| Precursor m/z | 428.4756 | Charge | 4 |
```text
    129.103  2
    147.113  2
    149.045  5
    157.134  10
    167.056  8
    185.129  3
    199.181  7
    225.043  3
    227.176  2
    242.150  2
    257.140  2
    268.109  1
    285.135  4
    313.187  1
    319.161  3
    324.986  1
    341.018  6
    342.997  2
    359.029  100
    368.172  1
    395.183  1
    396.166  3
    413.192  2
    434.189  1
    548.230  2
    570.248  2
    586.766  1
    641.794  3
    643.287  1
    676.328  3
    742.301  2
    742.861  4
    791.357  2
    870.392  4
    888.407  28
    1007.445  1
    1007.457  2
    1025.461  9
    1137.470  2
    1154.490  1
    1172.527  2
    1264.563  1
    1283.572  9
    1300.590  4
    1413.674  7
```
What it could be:
1. ILALQFHPDKNDGDK - high
Formula: C76H119N21O24 | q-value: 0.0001 | Species: Trichoplusia ni
Fragment annotation: {"147.11": "y1", "319.16": "y3", "434.19": "y4", "548.23": "y5", "676.33": "y6", "791.36": "y7", "888.41": "y8", "1025.46": "y9", "1172.53": "y10", "586.77": "y10 2+", "1300.59": "y11", "1413.67": "y12", "742.86": "y13 2+", "227.18": "b2", "129.10": "y1-H2O", "870.39": "y8-H2O", "1007.46": "y9-H2O", "1283.57": "y11-NH3", "641.79": "y11-H2O 2+", "199.18": "a2", "313.19": "internal-ALQ", "413.19": "internal-QFH", "570.25": "internal-PDKND"}

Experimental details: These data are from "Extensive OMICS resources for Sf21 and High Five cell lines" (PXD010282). Species listed for the study: Spodoptera frugiperda and Trichoplusia ni. The sample: strain: High Five; material: cells; extract: tryptic peptides, high pH reversed-phase prefractionated; method: MaxQuant Andromeda peak list, HCD FTMS. Digestion was done with trypsin. These are deconvoluted peaks, so an ion of higher charge, the precursor included, can appear at its 1+ m/z.